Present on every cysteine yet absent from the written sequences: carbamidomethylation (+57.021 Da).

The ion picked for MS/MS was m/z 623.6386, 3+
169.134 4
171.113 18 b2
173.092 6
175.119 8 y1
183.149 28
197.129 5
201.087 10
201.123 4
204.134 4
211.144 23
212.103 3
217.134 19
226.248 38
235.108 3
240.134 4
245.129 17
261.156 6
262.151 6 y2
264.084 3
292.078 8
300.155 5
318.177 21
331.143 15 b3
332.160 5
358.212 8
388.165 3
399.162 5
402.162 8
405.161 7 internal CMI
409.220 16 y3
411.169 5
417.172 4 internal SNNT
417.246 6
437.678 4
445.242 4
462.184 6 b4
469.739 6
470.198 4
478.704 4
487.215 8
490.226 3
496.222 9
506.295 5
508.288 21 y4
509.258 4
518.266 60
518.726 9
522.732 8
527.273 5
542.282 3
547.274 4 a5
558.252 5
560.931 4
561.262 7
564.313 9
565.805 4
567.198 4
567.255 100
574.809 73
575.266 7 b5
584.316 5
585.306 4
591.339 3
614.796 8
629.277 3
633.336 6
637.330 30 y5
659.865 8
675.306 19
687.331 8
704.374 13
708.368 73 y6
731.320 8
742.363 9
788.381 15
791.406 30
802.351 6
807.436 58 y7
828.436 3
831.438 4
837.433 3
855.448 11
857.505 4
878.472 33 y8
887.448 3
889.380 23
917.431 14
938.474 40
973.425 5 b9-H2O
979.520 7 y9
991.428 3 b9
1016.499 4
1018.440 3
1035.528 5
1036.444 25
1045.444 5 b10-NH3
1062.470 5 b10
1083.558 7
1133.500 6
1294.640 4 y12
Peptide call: AVCMISNNTAVAEVFSR
ID confidence: 99%
Other possibilities: none
Modifications: only the fixed ones; Chemical formula: C78H129N23O26S2; Precursor mass error: +1.0 ppm; Bonds covered: 13 of 16; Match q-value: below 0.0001; Precursor neutral mass: 1867.894 Da; Residues the ladder does not order: A1-V2, S6-N8
Likely co-fragmented peptide: LGELEAELVEINANNDK, 3+, precursor 624.32. Ions: 300.155 = b3, 490.226 = y4, 542.282 = b5, 561.262 = y5, 675.306 = y6, 742.363 = b7, 855.448 = b8, 917.431 = y8, 1016.499 = y9, 1083.558 = b10

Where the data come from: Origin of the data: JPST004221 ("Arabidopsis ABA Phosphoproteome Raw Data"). Source organism: Arabidopsis thaliana. The sample: strain: Col-0; genotype: wild type; material: shoot; treatment: abscisic acid (ABA); dose: 50 µM; time: 90 min; extract: phosphopeptide enrichment (HAMMOC). The proteins were cleaved with trypsin. Fragmentation: HCD; instrument: Q Exactive.